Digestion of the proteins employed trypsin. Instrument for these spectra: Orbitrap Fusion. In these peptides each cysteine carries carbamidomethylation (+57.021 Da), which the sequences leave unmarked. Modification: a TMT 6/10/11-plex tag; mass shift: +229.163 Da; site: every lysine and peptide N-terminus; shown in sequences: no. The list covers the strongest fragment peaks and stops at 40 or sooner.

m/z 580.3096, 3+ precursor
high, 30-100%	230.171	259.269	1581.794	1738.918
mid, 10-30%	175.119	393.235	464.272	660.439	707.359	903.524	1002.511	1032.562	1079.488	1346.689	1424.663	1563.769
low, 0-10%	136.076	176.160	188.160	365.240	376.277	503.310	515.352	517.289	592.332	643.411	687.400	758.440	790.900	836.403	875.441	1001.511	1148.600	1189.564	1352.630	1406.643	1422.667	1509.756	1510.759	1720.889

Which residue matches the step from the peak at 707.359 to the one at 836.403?
It works out to 129.044, which fits glutamate (E) (residue mass 129.043).

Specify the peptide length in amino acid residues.
The peptide is 10 residues long.

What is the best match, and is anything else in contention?
YAQN(deam)EQDQKR
Assignment confidence: 99%
Also possible: none close

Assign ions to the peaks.
ion	m/z
imm Y	136.076
y(1)	175.119
cleaved tag	230.171
a(1)	365.240
b(1)	393.235
b(2)	464.272
y(2)-NH3	515.352
b(3)	592.332
y(3)-NH3	643.411
y(3)	660.439
b(4)	707.359
y(4)-NH3	758.440
b(5)	836.403
y(5)	903.524
y(6)	1032.562
b(7)	1079.488
y(9)	1346.689
precursor	1738.918

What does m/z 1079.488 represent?
Peak m/z 1079.488 -> b(7): the first 7 residues (YAQNEQD), charge 1+.

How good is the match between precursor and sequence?
Error +1.0 ppm vs. calculated m/z 580.3090.

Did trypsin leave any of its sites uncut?
Cleavage did not occur after K9; the total is 1.